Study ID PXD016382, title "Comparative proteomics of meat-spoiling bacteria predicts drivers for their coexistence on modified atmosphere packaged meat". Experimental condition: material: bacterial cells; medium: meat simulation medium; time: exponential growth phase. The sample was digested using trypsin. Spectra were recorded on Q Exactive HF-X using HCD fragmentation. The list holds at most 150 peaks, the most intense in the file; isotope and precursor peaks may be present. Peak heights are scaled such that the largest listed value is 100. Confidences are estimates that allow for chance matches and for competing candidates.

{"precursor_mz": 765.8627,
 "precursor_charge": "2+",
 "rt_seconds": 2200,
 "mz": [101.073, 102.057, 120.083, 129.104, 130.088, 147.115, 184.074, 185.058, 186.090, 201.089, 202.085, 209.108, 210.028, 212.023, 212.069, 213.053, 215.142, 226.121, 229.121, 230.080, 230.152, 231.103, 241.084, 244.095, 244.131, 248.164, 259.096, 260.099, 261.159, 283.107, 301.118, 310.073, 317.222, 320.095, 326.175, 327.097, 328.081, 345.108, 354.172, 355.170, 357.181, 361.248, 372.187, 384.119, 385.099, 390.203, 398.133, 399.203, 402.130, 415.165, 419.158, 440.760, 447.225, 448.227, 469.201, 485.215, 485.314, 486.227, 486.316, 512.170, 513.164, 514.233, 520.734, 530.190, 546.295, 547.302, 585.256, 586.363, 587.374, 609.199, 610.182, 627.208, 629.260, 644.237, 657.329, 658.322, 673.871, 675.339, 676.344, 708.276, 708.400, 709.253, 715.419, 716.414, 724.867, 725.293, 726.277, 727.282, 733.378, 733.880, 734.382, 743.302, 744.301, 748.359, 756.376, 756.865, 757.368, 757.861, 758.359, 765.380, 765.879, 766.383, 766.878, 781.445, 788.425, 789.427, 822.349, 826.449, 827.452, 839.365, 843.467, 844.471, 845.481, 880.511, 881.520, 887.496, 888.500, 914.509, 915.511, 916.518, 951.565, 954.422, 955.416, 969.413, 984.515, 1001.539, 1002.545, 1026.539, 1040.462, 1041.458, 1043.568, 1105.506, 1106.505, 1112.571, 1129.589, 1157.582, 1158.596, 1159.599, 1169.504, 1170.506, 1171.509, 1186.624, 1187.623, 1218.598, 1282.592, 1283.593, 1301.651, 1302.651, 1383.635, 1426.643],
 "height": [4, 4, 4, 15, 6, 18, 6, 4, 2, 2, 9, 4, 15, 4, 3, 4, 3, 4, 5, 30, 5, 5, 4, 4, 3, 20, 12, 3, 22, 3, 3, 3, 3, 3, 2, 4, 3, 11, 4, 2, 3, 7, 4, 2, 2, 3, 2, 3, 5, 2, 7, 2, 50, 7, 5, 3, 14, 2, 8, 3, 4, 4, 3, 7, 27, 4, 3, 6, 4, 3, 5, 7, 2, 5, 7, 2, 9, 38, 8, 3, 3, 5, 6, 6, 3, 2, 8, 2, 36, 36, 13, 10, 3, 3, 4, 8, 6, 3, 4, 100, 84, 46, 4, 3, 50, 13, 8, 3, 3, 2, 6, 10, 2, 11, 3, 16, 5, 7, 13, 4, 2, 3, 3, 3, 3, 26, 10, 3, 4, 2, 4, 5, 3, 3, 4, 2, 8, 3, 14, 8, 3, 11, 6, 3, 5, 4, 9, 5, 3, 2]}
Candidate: NDDGQNVIEVGENK
Match probability: 99%
Modified residues: none; Chemical formula: C61H99N19O27; Explained intensity: 42%; Backbone bonds with an ion: 12 of 13; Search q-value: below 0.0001; Measured neutral mass: 1529.711 Da
Peak annotations: y1 +K 147.115 | y2 +N 261.159 | y3 +E 390.203 | y4 +G 447.225 | y5 +V 546.295 | y6 +E 675.339 | y7 +I 788.425 | y8 +V 887.496 | y9 +N 1001.539 | y10 +Q 1129.589 | y11 +G 1186.624 | y12 +D 1301.651 | b2 +ND 230.080 | b3 +D 345.108 | b4 +G 402.130 | b5 +Q 530.190 | b6 +N 644.237 | b7 +V 743.302 | y1-H2O 129.104 | y1-NH3 130.088 | y2-NH3 244.131 | y6-H2O 657.329 | y9-NH3 984.515 | y10-NH3 1112.571 | b2-H2O 212.069 | b2-NH3 213.053 | b3-H2O 327.097 | b3-NH3 328.081 | b4-H2O 384.119 | b5-NH3 513.164 | b6-NH3 627.208 | b7-H2O 725.293 | b7-NH3 726.277 | b8-NH3 839.365 | a2 202.085 | p-H2O^2 756.865 | int GQ 186.090 | int EV 229.121 | int EN 244.095 | int DGQ 301.118 | int GQNV 399.203 | int DGQN 415.165 | immonium Q 101.073 | immonium E 102.057 | y4 isotope 448.227 | y5 isotope 547.302 | y6 isotope 676.344 | b7-NH3 isotope 727.282 | b7 isotope 744.301 | p-H2O^2 isotope 757.368 | y7 isotope 789.427 | y8 isotope 888.500 | y9 isotope 1002.545 | y11 isotope 1187.623 | y12 isotope 1302.651